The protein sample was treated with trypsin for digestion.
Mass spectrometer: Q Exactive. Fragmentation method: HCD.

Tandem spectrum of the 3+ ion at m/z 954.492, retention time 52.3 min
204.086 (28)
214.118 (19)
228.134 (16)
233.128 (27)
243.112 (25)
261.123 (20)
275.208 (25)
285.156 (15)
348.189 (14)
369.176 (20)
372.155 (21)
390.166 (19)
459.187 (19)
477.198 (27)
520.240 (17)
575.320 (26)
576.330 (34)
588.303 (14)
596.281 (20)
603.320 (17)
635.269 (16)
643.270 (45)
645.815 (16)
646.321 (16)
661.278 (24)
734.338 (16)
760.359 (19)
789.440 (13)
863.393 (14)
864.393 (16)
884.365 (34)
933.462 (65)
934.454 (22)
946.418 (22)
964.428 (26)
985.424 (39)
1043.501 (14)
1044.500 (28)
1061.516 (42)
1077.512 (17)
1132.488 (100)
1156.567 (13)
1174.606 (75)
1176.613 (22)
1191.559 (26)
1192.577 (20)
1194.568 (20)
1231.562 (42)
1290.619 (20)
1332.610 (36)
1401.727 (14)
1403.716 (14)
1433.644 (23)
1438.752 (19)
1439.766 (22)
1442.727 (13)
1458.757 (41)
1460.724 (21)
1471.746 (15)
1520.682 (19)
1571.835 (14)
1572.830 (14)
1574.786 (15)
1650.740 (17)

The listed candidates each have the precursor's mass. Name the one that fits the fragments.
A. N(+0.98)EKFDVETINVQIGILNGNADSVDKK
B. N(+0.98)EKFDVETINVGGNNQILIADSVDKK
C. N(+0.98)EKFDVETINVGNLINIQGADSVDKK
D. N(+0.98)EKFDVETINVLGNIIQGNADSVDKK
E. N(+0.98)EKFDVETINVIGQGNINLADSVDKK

The answer is D. Count the b and y ions that match: 14 for A, 13 for B, 15 for C, 21 for D and 17 for E.

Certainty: fairly high, 95%
Matched peaks:
- y2, 275.208
- LGN internal, 285.156
- b4, 520.240
- y5, 576.330
- b10++, 596.281
- b5, 635.269
- b11++, 645.815
- b11++ iso1, 646.321
- b6, 734.338
- b7, 863.393
- y9, 933.462
- b8-H2O, 946.418
- b8, 964.428
- y10-H2O, 1043.501
- y10-NH3, 1044.500
- y10, 1061.516
- b9, 1077.512
- y11, 1174.606
- b10, 1191.559
- b11, 1290.619
- y13, 1401.727
- b12, 1403.716
- b13-H2O, 1442.727
- y14, 1458.757
- b13, 1460.724
- y15, 1571.835
- y15 iso1, 1572.830
- b14, 1574.786